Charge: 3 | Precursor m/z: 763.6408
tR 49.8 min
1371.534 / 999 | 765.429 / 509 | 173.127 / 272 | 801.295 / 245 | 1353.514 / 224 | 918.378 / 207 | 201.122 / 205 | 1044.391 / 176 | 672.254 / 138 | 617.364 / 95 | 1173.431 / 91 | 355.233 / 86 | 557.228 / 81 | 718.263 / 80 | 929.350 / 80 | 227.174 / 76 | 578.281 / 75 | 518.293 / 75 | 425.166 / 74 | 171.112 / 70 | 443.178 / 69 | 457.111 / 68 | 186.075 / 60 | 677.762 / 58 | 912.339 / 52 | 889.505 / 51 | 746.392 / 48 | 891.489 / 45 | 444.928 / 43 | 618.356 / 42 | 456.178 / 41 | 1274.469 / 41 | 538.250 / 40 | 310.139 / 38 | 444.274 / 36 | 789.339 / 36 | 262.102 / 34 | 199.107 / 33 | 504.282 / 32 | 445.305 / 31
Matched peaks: internal PT-CO at 171.112 | a2 at 173.127 | internal PT at 199.107 | b2 at 201.122 | internal PTED at 443.178 | y4 at 456.178 | y5 at 557.228 | y6 at 672.254 | b8 at 789.339 | y7 at 801.295 | b9 at 918.378 | y8 at 929.350 | y9 at 1044.391 | y10 at 1173.431 | y11 at 1274.469 | y12-H2O at 1353.514 | y12 at 1371.534
Proposed sequence: TVLDGDMGEPTEDQEDTNDHA (99%)
Modifications: none | Elemental formula: C90H137N25O43S | Precursor error: -0.7 ppm | Intensity explained: 63% | Cleavages seen: 11 of 20 | From protein: Filaggrin-like (CELE_F40F8.5, H2L2A2) | Location: 92-112 | Species: Caenorhabditis elegans

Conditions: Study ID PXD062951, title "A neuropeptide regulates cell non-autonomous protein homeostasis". Taxon: Caenorhabditis elegans. Digestion protocol: none (no protease). Instrument: Q Exactive.